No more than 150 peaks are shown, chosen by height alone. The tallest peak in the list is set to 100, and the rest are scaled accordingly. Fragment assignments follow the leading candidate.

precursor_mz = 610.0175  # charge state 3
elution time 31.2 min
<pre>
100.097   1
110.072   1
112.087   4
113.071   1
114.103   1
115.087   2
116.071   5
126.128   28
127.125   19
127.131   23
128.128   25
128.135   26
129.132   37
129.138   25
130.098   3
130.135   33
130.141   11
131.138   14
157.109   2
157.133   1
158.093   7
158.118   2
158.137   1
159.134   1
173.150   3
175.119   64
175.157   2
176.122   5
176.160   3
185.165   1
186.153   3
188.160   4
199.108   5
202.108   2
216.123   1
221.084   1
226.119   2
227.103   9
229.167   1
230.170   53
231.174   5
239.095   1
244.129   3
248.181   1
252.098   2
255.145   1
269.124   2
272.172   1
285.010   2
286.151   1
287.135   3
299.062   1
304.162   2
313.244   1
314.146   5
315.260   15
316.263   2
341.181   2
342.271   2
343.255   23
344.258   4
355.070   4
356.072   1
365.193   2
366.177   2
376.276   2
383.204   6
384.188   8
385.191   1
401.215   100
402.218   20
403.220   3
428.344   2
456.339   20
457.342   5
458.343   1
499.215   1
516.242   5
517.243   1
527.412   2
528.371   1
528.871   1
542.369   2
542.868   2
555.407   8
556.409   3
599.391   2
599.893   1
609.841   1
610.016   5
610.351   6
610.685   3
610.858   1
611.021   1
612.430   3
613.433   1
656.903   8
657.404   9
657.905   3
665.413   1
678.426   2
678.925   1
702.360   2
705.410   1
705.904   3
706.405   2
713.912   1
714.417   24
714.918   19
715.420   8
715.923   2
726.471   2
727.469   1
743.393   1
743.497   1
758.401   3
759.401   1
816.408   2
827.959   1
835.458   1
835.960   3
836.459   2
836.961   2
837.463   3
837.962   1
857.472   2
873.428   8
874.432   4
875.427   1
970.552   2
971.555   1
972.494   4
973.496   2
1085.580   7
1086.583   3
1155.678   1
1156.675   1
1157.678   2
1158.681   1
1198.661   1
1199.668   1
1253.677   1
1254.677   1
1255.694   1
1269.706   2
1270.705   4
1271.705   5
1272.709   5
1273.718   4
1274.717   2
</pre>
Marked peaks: 175.119 [y1] | 304.162 [y2] | 401.215 [y3] | 516.242 [y4] | 743.393 [y11^2] | 343.255 [b1] | 456.339 [b2] | 555.407 [b3] | 612.430 [b4] | 726.471 [b5] | 542.369 [b6^2] | 599.391 [b7^2] | 656.903 [b8^2] | 714.417 [b9^2] | 157.109 [y1-H2O] | 158.093 [y1-NH3] | 286.151 [y2-H2O] | 287.135 [y2-NH3] | 383.204 [y3-H2O] | 384.188 [y3-NH3] | 499.215 [y4-NH3] | 705.410 [b9-H2O^2] | 705.904 [b9-NH3^2] | 315.260 [a1] | 428.344 [a2] | 527.412 [a3] | 610.016 [parent^3] | 199.108 [internal-PE-CO] | 227.103 [internal-PE] | 702.360 [internal-K[TMT6plex]NDD] | 112.087 [imm R-NH3] | 230.170 [tag ion] | 126.128 [reporter ion] | 127.125 [reporter ion] | 127.131 [reporter ion] | 128.128 [reporter ion] | 128.135 [reporter ion] | 129.132 [reporter ion] | 129.138 [reporter ion] | 130.135 [reporter ion] | 130.141 [reporter ion] | 131.138 [reporter ion] | 176.122 [y1 13C] | 231.174 [tag ion 13C] | 316.263 [a1 13C] | 344.258 [b1 13C] | 385.191 [y3-NH3 13C] | 402.218 [y3 13C] | 403.220 [y3 13C2] | 457.342 [b2 13C] | 458.343 [b2 13C2] | 517.243 [y4 13C] | 542.868 [b6^2 13C] | 556.409 [b3 13C] | 599.893 [b7^2 13C] | 610.351 [parent^3 13C] | 610.685 [parent^3 13C2] | 611.021 [parent^3 13C3] | 613.433 [b4 13C] | 657.404 [b8^2 13C] | 657.905 [b8^2 13C2] | 706.405 [b9-NH3^2 13C] | 714.918 [b9^2 13C] | 715.420 [b9^2 13C2] | 715.923 [b9^2 13C3] | 727.469 [b5 13C]
Ranking:
- [TMT6plex]-ILVGNK[TMT6plex]NDDPER (prob. 99%)
Modifications: a TMT 6/10/11-plex tag on the N-terminus and a TMT 6/10/11-plex tag on K6
Chemical formula: C73[13C]8H136N20[15N]2O25
Theoretical neutral mass: 1827.0256 Da
Mass error: +2.8 ppm
Backbone bonds with an ion: 11 of 11
From protein: Ras-related protein Rab-35 (Rab35, Q6PHN9)
Species: Mus musculus
Order taken from the database: none

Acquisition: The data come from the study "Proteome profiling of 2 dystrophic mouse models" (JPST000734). The sample was taken from Mus musculus. Experimental condition: strain: C57BL/6 background; material: tibialis anterior muscle; health: mixed: healthy and Duchenne muscular dystrophy models; time: 16 weeks of age; multiplexed genotypes: wild type, mdx, mdx52 (3 mice each); fraction: IEF fraction 61. Peptides were generated by digestion with trypsin. Instrument: Q Exactive; fragmentation: HCD.